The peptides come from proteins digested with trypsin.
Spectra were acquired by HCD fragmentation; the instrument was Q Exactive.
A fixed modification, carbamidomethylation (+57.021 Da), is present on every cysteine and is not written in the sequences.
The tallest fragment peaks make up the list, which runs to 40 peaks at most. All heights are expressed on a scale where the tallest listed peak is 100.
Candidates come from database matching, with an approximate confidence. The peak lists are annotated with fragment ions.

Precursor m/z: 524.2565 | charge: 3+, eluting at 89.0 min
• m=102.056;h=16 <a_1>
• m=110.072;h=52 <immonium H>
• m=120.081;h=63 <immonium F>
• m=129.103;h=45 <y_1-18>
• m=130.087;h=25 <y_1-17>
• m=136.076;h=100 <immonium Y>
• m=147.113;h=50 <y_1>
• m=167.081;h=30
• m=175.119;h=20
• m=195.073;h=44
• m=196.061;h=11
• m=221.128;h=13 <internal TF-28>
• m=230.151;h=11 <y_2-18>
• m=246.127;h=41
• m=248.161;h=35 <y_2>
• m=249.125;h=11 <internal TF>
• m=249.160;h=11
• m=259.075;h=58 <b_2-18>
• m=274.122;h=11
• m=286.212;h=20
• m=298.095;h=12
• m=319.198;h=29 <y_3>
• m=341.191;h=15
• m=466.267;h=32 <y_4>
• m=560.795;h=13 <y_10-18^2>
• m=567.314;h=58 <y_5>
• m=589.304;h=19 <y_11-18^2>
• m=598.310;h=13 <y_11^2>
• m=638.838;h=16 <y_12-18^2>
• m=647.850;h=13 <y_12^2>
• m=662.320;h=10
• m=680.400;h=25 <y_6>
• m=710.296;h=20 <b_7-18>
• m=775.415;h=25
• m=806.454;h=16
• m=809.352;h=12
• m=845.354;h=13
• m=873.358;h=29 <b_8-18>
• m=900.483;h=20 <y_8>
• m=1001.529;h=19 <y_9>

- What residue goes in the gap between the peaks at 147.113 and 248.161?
  The distance between the peaks is 101.048, which fits the residue mass of threonine (T), 101.048.

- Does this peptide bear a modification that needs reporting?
  Yes: oxidation on M2.

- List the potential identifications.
  1. EM(ox)VGHTGYLTFATK | 0.99